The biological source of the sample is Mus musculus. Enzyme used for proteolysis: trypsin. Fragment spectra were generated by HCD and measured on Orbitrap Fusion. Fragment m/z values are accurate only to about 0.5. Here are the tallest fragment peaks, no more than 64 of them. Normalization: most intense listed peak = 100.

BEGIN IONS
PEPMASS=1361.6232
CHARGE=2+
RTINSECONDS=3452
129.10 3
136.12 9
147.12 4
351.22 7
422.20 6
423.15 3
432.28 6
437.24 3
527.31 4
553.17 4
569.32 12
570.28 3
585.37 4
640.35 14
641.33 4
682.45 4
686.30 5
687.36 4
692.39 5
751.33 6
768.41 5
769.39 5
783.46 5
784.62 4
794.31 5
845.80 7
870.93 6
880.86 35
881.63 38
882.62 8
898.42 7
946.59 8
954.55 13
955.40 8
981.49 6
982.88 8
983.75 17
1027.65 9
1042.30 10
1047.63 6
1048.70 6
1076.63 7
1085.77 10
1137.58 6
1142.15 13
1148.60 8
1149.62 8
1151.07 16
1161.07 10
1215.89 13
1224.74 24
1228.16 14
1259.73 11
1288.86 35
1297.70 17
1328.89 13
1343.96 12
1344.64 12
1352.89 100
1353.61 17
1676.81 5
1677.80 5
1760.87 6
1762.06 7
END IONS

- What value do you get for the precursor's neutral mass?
  From (m/z − 1.00728) × 2 we get 2721.232 Da.

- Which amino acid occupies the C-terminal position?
  Lysine, written K.

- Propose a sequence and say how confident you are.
  ELQRELEETSEETGHWQSMFQK
Confidence: 0.99
Not ruled out: none found

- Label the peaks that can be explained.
  y1+	147.12
y3+	422.20
y4+	553.17
y5+	640.35
y6+	768.41
y7+	954.55
y9+	1148.60
b4+	527.31
b7+	898.42
b8+	1027.65
b11+	1344.64
b17++	1042.30
b18++	1085.77
b19++	1151.07
b20++	1224.74
b21++	1288.86
y1-H2O+	129.10
y14-H2O+	1677.80
b7-NH3+	881.63
b10+ or b20-H2O++	1215.89
precursor-H2O++	1352.89
y5+ iso1	641.33
b7-NH3+ iso1	882.62
y7+ iso1	955.40